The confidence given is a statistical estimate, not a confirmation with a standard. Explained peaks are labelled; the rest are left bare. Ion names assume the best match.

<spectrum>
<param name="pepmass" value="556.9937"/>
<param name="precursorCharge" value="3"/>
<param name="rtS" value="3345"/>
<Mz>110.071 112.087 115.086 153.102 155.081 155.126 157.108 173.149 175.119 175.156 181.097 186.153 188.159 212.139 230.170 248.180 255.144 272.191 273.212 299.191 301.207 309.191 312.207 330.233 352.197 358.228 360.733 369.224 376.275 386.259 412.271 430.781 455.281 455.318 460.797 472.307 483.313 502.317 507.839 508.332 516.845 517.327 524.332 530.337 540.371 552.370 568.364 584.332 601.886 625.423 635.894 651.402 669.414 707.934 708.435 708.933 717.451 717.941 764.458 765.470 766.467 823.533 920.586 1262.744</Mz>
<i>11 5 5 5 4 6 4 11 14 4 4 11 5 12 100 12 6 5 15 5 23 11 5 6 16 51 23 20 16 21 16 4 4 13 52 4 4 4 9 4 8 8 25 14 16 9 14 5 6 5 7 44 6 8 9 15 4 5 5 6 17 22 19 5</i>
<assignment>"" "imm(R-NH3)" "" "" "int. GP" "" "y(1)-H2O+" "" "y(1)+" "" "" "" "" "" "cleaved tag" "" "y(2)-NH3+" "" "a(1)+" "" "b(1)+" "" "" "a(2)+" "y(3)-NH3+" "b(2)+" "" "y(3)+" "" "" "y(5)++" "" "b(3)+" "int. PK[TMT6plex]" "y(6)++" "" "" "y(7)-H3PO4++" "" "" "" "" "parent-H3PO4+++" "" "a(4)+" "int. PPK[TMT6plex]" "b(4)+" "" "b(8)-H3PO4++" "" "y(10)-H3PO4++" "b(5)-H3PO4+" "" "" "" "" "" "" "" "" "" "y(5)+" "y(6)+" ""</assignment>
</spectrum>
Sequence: [TMT6plex]-AGPLT[Phospho]PPK[TMT6plex]PPR
Assignment confidence: very strong, 99%
Calculated mass: 1667.9530 Da | Intensity explained: 62% | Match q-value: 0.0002 | Protein match: Disks large homolog 5 (DLG5, Q8TDM6) | Observed mass: 1667.959 Da | Order not fixed by the main ion series: P7-K8

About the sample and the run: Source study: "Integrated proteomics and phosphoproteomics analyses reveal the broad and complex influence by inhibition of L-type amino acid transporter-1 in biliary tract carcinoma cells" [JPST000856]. Taxonomy: Homo sapiens. Sample details: strain: HuCCT1; material: biliary tract cancer cells; extract: IMAC phosphopeptide enrichment. Proteolysis: trypsin. The mass spectrometer used for acquisition was Q Exactive.